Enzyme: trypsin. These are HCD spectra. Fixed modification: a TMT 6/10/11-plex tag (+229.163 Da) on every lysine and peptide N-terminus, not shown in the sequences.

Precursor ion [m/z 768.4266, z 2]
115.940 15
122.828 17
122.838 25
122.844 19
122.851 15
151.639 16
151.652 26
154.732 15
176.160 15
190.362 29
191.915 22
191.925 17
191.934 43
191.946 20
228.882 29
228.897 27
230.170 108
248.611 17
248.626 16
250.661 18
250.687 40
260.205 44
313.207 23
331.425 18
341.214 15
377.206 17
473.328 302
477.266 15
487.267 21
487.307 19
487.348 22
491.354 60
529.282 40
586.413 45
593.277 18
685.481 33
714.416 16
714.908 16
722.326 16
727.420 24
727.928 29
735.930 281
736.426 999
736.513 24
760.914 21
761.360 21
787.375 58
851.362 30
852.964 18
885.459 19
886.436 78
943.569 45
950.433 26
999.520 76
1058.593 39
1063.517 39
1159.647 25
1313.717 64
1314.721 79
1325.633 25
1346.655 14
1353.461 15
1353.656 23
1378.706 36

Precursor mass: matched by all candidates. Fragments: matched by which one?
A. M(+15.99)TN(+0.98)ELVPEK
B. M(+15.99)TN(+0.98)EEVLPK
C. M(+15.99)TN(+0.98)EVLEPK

Answer: B, M(+15.99)TN(+0.98)EEVLPK. Count of matched b and y ions: 6 for A, 12 for B and 8 for C.

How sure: near certain
Identified fragments: 736.426 p-CH4SO++; 473.328 y(2); 230.170 tag ion; 886.436 b(6)-CH4SO; 999.520 b(7)-CH4SO; 586.413 y(3); 943.569 y(6); 529.282 b(3)-CH4SO; 1063.517 b(7); 1058.593 y(7); 685.481 y(4); 851.362 b(5); 950.433 b(6); 1159.647 y(8); 593.277 b(3); 377.206 b(1); 722.326 b(4)